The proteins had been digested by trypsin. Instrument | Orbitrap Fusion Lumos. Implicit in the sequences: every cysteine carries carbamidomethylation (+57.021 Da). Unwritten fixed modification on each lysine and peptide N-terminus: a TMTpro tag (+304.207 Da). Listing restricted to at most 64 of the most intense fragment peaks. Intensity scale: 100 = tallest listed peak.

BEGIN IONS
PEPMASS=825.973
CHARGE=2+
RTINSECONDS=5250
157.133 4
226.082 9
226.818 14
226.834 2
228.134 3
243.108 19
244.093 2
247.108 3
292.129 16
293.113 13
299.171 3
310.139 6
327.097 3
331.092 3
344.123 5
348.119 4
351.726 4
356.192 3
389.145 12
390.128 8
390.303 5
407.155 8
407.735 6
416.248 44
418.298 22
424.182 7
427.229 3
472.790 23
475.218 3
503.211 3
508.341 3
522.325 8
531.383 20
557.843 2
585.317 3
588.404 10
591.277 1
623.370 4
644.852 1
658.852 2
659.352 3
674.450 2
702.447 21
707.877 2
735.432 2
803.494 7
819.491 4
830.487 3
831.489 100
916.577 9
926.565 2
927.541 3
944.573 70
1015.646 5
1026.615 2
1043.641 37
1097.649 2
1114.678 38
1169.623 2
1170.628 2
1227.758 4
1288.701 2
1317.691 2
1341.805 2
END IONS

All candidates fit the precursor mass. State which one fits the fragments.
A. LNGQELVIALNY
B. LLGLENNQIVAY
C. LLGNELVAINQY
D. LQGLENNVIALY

Option C.

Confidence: 99%
Identified fragments:
ion	m/z
int(NE-H2O)	226.082
int(IN)	228.134
int(NQ)	243.108
int(NE)	244.093
y2-H2O	292.129
y2-NH3	293.113
int(AIN)	299.171
y2	310.139
int(INQ)	356.192
a1	390.303
y3-NH3	407.155
b1	418.298
y3	424.182
int(AINQ)	427.229
b2	531.383
b3	588.404
y5-NH3	591.277
a4	674.450
b4	702.447
a5	803.494
b5	831.489
a6	916.577
b6-H2O	926.565
b6-NH3	927.541
b6	944.573
a7	1015.646
b7-NH3	1026.615
b7	1043.641
b8-NH3	1097.649
b8	1114.678
b9	1227.758
b10	1341.805